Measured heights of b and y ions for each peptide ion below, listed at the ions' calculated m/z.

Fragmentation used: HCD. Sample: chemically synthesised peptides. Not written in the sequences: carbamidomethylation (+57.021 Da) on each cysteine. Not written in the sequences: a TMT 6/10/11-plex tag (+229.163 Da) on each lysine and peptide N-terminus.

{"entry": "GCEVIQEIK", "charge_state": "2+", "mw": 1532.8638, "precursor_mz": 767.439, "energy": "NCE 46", "mz": [287.192, 376.276, 447.222, 489.360, 576.265, 618.402, 675.333, 746.461, 788.417, 859.545, 916.476, 1045.519], "intensity": [160, 230, 280, 110, 1000, 50, 460, 40, 160, 20, 90, 30], "assignment": ["b1", "y1", "b2", "y2", "b3", "y3", "b4", "y4", "b5", "y5", "b6", "b7"]}

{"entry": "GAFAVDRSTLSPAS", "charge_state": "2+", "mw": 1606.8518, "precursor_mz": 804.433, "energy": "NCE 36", "mz": [106.050, 177.087, 274.140, 287.192, 358.229, 361.172, 473.769, 505.297, 517.285, 567.809, 576.334, 624.351, 667.867, 675.403, 716.393, 751.912, 790.430, 818.437, 933.464, 1032.532, 1103.569, 1134.610, 1247.695, 1250.638, 1321.675, 1334.727], "intensity": [10, 60, 1000, 360, 500, 270, 260, 440, 80, 200, 540, 280, 650, 540, 190, 570, 720, 810, 120, 120, 190, 30, 40, 160, 70, 120], "assignment": ["y1", "y2", "y3", "b1", "b2", "y4", "b7^2", "b3", "b8^2", "b9^2", "b4", "b10^2", "b11^2", "b5", "b12^2", "b13^2", "b6", "y8", "y9", "y10", "y11", "b9", "b10", "y12", "y13", "b11"]}

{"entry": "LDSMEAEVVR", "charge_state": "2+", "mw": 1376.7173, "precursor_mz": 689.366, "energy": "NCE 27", "mz": [175.119, 274.187, 343.254, 373.256, 458.281, 502.298, 545.313, 573.336, 676.354, 702.378, 805.396, 833.419, 876.433, 920.451, 1005.476, 1035.478, 1104.544, 1203.613], "intensity": [920, 60, 390, 500, 1000, 40, 130, 510, 170, 80, 570, 90, 270, 840, 920, 420, 460, 330], "assignment": ["y1", "y2", "b1", "y3", "b2", "y4", "b3", "y5", "b4", "y6", "b5", "y7", "b6", "y8", "b7", "y9", "b8", "b9"]}

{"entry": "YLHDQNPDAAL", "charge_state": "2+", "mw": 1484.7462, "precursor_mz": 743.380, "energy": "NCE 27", "mz": [443.735, 486.256, 500.756, 506.318, 549.282, 600.299, 606.796, 642.315, 643.377, 677.833, 728.357, 758.403, 886.462, 1000.505], "intensity": [30, 210, 300, 30, 80, 30, 690, 1000, 40, 830, 10, 60, 60, 200], "assignment": ["b5^2", "y5", "b6^2", "b2", "b7^2", "y6", "b8^2", "b9^2", "b3", "b10^2", "y7", "b4", "b5", "b6"]}

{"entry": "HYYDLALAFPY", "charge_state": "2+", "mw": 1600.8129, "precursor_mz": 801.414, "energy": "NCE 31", "mz": [182.081, 279.134, 367.229, 426.202, 461.237, 496.756, 530.292, 553.298, 588.816, 693.356, 808.383, 921.467, 992.504, 1105.588, 1176.625, 1323.693], "intensity": [20, 1000, 60, 120, 440, 910, 70, 140, 40, 50, 300, 200, 600, 320, 490, 180], "assignment": ["y1", "y2", "b1", "y3", "b5^2", "b6^2", "b2", "b7^2", "b8^2", "b3", "b4", "b5", "b6", "b7", "b8", "b9"]}